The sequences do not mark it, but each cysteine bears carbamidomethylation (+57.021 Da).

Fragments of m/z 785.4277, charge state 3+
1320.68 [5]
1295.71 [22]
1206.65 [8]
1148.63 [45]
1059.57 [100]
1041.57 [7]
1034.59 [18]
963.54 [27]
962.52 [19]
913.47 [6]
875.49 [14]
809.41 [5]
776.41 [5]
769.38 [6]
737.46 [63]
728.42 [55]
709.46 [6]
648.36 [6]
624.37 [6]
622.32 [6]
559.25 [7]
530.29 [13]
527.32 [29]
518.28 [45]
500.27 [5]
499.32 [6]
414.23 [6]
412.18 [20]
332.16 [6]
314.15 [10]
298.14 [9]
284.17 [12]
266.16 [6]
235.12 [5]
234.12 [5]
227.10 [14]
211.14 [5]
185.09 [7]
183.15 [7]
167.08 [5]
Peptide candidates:
  KGEVLPLPEANFPSFPLPHHK, 99%
Bond coverage: 13 of 20
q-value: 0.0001
Taxon: Homo sapiens
Observed mass: 2353.261 Da
Stretches of unproven order: K1-V4, P8-E9, P16-L17, P18-H19, H20-K21
Assignments:
- 1059.57: y9
- 737.46: b7
- 728.42: y6
- 518.28: y4
- 1148.63: b11
- 527.32: b5
- 963.54: b9
- 1295.71: b12
- 412.18: internal PEAN
- 962.52: y8
- 1034.59: b10
- 875.49: y7
- 227.10: internal PE
- 530.29: y9++
- 284.17: y2
- 314.15: internal FPS-H2O
- 298.14: b3-NH3
- 1206.65: y10
- 559.25: internal PEANF
- 183.15: internal LP-CO
- 185.09: internal PS
- 414.23: b4
- 624.37: b6
- 648.36: b12++
- 332.16: internal FPS
- 622.32: internal PLPEAN
- 266.16: y2-H2O
- 499.32: a5
- 709.46: a7
- 235.12: internal PH
- 211.14: internal LP
- 1320.68: y11
- 167.08: internal PS-H2O
- 809.41: y14++

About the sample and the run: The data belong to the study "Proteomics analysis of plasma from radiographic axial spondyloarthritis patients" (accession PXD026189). The sample under study is from Homo sapiens. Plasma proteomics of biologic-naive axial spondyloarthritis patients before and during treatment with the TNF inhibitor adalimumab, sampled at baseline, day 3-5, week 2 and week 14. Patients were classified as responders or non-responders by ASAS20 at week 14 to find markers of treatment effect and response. Sample conditions: material: depleted plasma; treatment: adalimumab; clinical group: axial spondyloarthritis, non-responder. Protease for the digest: trypsin. Spectrometer: Q Exactive HF.